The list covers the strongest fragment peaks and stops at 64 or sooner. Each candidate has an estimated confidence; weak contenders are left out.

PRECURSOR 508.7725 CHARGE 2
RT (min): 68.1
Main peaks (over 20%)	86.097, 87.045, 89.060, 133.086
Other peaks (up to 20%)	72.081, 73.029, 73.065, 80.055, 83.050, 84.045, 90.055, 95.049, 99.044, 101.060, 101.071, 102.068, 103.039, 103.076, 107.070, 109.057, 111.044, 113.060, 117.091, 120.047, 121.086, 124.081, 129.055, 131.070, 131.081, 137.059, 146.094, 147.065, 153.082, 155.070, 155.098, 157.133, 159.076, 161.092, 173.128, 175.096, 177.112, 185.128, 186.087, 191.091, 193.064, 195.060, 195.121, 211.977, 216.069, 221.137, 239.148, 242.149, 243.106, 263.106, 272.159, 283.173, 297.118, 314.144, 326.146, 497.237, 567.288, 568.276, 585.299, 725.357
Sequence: SALQNAASIAA
Confidence: medium, 70%
Peak labels:
m/z 90.055: y1
m/z 161.092: y2
m/z 159.076: b2
m/z 272.159: b3
m/z 585.299: b6
m/z 497.237: b5-NH3
m/z 567.288: b6-H2O
m/z 568.276: b6-NH3
m/z 725.357: b8-H2O
m/z 131.081: a2
m/z 84.045: imm(Q-NH3)
m/z 86.097: imm(L/I)
m/z 101.071: imm(Q)

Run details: The sample derives from Mycolicibacterium smegmatis MC2 155. The sample: strain: MC2155; treatment: anti-FLAG co-immunoprecipitation. The peptides result from digestion with trypsin. MS used: Q Exactive.